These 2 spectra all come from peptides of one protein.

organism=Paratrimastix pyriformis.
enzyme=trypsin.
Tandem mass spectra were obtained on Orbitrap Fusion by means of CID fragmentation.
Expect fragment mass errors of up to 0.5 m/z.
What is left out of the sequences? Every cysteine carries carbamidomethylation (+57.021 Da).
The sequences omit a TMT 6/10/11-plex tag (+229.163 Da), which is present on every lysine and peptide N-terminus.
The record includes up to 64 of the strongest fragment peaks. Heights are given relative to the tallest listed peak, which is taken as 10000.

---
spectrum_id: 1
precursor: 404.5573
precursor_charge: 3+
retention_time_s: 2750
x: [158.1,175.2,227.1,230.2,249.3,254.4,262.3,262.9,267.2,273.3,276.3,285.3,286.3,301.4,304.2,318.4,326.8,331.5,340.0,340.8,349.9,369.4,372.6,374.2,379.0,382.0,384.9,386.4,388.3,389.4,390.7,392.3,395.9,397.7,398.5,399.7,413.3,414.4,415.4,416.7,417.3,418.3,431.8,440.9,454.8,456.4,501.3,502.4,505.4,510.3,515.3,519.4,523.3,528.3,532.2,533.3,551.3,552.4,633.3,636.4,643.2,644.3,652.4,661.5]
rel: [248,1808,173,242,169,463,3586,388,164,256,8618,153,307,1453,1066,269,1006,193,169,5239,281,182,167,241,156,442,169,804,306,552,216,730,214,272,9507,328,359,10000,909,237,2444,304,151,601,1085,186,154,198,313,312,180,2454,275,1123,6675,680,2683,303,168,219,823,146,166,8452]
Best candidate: ALHEDLER
Confidence: confident
Marked peaks: y1 175.2; a1 273.3; b3 2+ 276.3; y2-H2O 286.3; b1 301.4; y2 304.2; b4 2+ 340.8; a2 386.4; b5 2+ 398.5; b2 414.4; b2 iso1 415.4; y3 417.3; y3 iso1 418.3; b6 2+ 454.8; b7 2+ 519.4; a3 523.3; y4 532.2; b3 551.3; b3 iso1 552.4; y5 661.5

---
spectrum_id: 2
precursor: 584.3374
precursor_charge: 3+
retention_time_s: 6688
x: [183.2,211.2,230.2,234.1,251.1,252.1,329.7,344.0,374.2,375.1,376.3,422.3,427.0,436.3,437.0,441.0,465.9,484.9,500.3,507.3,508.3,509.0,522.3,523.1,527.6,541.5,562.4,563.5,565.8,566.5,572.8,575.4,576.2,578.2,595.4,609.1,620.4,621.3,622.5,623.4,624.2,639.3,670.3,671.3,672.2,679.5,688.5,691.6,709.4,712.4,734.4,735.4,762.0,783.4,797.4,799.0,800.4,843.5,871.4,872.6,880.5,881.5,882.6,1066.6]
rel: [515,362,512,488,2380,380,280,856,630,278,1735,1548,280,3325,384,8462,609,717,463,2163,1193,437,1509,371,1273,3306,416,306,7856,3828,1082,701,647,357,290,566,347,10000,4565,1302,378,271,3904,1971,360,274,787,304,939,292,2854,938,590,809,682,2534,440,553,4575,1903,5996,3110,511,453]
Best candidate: YLDLHPLYMK
Confidence: confident
Marked peaks: y1 376.3; b5 2+ 436.3; y5 2+ 441.0; b6 2+ 484.9; y2 507.3; b7 2+ 541.5; y7 2+ 565.8; b3 621.3; b3 iso1 622.5; y3 670.3; y3 iso1 671.3; b9 2+ 688.5; b4 734.4; b4 iso1 735.4; y4 783.4; b5 871.4; b5 iso1 872.6; y5 880.5; y5 iso1 881.5

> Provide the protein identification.
non-specific serine/threonine protein kinase (PAPYR_1119, A0ABQ8UTM3).

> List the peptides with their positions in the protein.
ALHEDLER (616-623), YLDLHPLYMK (735-744).

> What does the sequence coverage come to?
Coverage by residue: 18 of 1114 (2%).